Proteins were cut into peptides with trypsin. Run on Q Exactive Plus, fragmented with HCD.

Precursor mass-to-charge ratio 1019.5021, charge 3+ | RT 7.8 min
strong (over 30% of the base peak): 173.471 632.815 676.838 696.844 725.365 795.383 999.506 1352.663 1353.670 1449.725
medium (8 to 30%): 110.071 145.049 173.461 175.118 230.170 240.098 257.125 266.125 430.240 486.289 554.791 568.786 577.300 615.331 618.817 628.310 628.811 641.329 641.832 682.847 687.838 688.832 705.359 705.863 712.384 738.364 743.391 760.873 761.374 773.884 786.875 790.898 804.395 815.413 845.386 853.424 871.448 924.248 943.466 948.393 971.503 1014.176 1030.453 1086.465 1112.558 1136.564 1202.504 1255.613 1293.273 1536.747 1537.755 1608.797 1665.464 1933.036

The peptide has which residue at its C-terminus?
Arginine (R).

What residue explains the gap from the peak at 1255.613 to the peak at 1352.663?
They sit 97.050 apart, and that matches proline (P) (residue mass 97.053).

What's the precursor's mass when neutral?
(m/z − 1.00728) × 3 = 3055.484 Da.

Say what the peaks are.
[(110.07, "Imm-H"), (175.12, "y1"), (230.17, "whole tag"), (257.13, "internal-QQ"), (266.13, "internal-QH"), (486.29, "b2"), (568.79, "b7++"), (615.33, "b3"), (628.31, "y10++"), (628.81, "y10++ 13C"), (632.82, "b8++"), (676.84, "y11++"), (687.84, "b9-H2O++"), (696.84, "b9++"), (725.37, "y12++"), (743.39, "b4"), (760.87, "b10++"), (761.37, "b10++ 13C"), (795.38, "b11-H2O++"), (804.40, "b11++"), (815.41, "y6"), (871.45, "b5"), (943.47, "y7"), (999.51, "b6"), (1136.56, "b7"), (1255.61, "y10"), (1352.66, "y11"), (1353.67, "y11 13C"), (1449.73, "y12"), (1536.75, "y13")]

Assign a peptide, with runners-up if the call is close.
[TMT6plex]-QQEQQQHQQQSPPPSQQQQQQQR, probability 99%

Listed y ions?
y1, y6, y7, y10, y11, y12 and y13.

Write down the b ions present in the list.
b2, b3, b4, b5, b6, b7, b8, b9, b10 and b11.

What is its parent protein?
Mitochondrial respiratory chain complexes assembly protein rca1-like protein (CTHT_0029080, G0S820, Chaetomium thermophilum), residues 231 to 253.